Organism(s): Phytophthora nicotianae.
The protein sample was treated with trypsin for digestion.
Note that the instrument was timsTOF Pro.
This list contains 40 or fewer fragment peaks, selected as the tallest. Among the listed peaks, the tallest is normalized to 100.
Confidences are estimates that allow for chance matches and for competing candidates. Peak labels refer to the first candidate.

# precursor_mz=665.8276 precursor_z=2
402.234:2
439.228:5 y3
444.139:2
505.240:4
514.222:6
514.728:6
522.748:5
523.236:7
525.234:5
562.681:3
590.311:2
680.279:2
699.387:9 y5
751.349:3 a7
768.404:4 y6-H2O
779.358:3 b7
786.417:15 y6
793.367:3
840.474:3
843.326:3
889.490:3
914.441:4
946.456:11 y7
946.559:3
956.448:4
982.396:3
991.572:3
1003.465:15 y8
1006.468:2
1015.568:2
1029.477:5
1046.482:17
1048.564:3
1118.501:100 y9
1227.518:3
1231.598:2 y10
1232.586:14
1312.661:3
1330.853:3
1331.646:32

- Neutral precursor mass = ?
  Using (m/z − 1.00728) × 2, the mass is 1329.641 Da.

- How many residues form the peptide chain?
  It contains 11 residues.

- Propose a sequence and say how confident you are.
  VIDGC(cam)SFLYTR - confident

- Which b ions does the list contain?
  b7.

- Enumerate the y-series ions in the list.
  y3, y5, y6, y7, y8, y9 and y10.